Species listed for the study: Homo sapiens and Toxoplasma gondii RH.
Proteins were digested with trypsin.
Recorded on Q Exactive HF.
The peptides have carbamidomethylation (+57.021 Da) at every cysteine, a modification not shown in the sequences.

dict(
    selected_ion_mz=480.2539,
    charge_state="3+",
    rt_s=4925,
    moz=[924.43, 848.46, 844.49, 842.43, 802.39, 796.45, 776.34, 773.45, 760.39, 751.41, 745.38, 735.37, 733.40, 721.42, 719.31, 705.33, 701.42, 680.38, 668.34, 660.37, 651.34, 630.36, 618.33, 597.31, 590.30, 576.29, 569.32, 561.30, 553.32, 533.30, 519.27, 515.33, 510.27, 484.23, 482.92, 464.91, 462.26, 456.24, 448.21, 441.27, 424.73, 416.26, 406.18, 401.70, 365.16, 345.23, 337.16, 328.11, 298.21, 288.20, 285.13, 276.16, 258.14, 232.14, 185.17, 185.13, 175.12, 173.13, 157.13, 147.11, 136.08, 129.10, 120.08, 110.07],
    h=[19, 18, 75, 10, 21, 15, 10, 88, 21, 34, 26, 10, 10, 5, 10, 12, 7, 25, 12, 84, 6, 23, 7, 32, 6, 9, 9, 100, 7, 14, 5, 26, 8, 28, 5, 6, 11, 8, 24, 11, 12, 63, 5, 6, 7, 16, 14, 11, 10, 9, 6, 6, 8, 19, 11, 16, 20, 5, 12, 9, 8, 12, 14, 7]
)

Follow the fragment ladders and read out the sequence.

Converting the precursor at m/z 480.2539 (3+) to neutral mass gives 1437.740 Da.

y ladder as read from the C-terminus, with water plus a proton (19.018) as the base:
y1 175.12: +156.10 = R
y3 345.23: +170.11 = tentatively A + V, or G + L/I, order unknown
y4 416.26: +71.03 = A
y5 515.33: +99.07 = V
y6 630.36: +115.03 = D
y7 745.38: +115.02 = D
y8 842.43: +97.05 = P
What is left from the last y ion to MH+: 596.32 = an unresolved gap

From the N-terminus, the b series, with one proton (1.007) as its origin:
b ion 337.16: +336.15 = an unresolved gap
b ion 484.23: +147.07 = F
b ion 597.31: +113.08 = L/I
b ion 924.43: +327.12 = an unresolved gap

So far the sequence reads [336.15]FLPDDVA[170.11]R, with masses in place of the unread parts. Read L as L or I.

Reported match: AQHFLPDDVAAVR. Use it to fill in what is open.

336.15 = AQH (calculated 336.155)
170.11 = AV (calculated 170.106)
Peptide mass: 1437.736 Da (calculated).

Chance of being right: 0.99
Peak labels:
- y(1), 175.12
- y(3), 345.23
- y(4), 416.26
- y(5), 515.33
- y(6), 630.36
- y(7), 745.38
- y(8), 842.43
- b(3), 337.16
- b(4), 484.23
- b(5), 597.31
- b(8), 924.43
- a(4), 456.24
- a(5), 569.32
- int PDD, 328.11
- imm. H, 110.07
- imm. F, 120.08
Probable co-eluting peptide: IALVITDGR, 2+, precursor 479.29. Ions: b(2) 185.13, y(2) 232.14, b(3) 298.21, y(4) 448.21, y(5) 561.30, y(6) 660.37, y(7) 773.45, y(8) 844.49